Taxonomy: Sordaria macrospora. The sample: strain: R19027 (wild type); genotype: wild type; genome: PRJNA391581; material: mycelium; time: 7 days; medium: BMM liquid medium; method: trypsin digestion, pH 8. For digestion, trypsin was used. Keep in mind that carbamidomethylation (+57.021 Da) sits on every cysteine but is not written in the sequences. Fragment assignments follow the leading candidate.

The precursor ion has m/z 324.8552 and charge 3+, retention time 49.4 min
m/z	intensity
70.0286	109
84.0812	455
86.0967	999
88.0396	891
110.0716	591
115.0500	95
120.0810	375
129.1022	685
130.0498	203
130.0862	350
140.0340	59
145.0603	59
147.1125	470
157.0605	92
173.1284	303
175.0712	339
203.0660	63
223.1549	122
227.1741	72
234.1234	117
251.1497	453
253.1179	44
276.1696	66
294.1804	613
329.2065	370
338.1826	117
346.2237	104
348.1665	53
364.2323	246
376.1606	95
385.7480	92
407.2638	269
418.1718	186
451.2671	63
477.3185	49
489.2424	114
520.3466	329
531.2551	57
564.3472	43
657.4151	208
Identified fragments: 147.1125 y1 +K, 294.1804 y2 +F, 407.2638 y3 +L, 520.3466 y4 +L, 329.2065 y5^2 +H, 385.7480 y6^2 +L, 203.0660 b2 +DS, 129.1022 y1-H2O, 130.0862 y1-NH3, 276.1696 y2-H2O, 88.0396 a1, 175.0712 a2, 223.1549 internal-LH-CO, 227.1741 internal-LL, 251.1497 internal-LH, 338.1826 internal-SLH, 364.2323 internal-LHL, 451.2671 internal-SLHL, 477.3185 internal-LHLL, 84.0812 immonium K-NH3, 86.0967 immonium L/I, 110.0716 immonium H, 120.0810 immonium F
Possible sequences:
  DSLHLLFK	99%
Formula: C46H73N11O12
Error: -0.3 ppm
Backbone bonds with an ion: 6 of 7
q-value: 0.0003
Protein: Coatomer subunit zeta (SMACR_05829, A0A8S8ZLV3)
Position in protein: 121-128
Species: Sordaria macrospora
Order taken from the database: D1-S2